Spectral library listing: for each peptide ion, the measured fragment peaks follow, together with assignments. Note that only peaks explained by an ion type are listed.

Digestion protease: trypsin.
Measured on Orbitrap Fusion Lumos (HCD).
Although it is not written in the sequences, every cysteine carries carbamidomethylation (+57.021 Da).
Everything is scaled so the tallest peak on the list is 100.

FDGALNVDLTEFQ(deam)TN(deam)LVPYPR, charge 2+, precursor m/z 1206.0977
    120.081 22 (imm(F))
    136.076 26 (imm(Y))
    175.119 9 (y1)
    197.128 7 (internal VP)
    214.118 7 (internal NV)
    215.139 7 (internal LT)
    228.135 15 (internal LN)
    231.097 6 (internal TE)
    242.149 7 (internal GAL)
    244.093 31 (internal DGA)
    255.146 18 (y2-NH3)
    263.103 10 (b2)
    272.172 19 (y2)
    320.125 38 (b3)
    329.147 9 (internal NVD)
    357.178 12 (internal DGAL)
    363.167 11 (a4)
    391.162 21 (b4)
    515.263 8 (y4-NH3)
    532.288 100 (y4)
    601.262 20 (b6-NH3)
    618.289 6 (b6)
    631.358 22 (y5)
    744.441 43 (y6)
    859.468 9 (y7)
    960.521 21 (y8)
    1089.560 17 (y9)
    1236.625 36 (y10)
    1348.656 7 (y11-NH3)
    1365.671 27 (y11)
    1466.718 54 (y12)
    1579.805 36 (y13)
    1677.817 7 (y14-NH3)
    1694.830 70 (y14)
    1793.902 21 (y15)
    1907.947 23 (y16)
Chance of being right: 99%

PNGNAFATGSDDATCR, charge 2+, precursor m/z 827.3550
    175.119 44 (y1)
    184.108 14 (a2)
    195.077 16 (b2-NH3)
    212.104 48 (b2)
    230.114 26 (internal ATG)
    269.125 30 (b3)
    366.141 46 (b4-NH3)
    383.169 23 (b4)
    437.179 26 (b5-NH3)
    454.205 18 (b5)
    507.235 67 (y4)
    622.262 46 (y5)
    881.343 60 (y8)
    982.392 90 (y9)
    1053.428 100 (y10)
    1200.496 78 (y11)
    1271.529 27 (y12)
    1442.597 28 (y14)
Chance of being right: 99%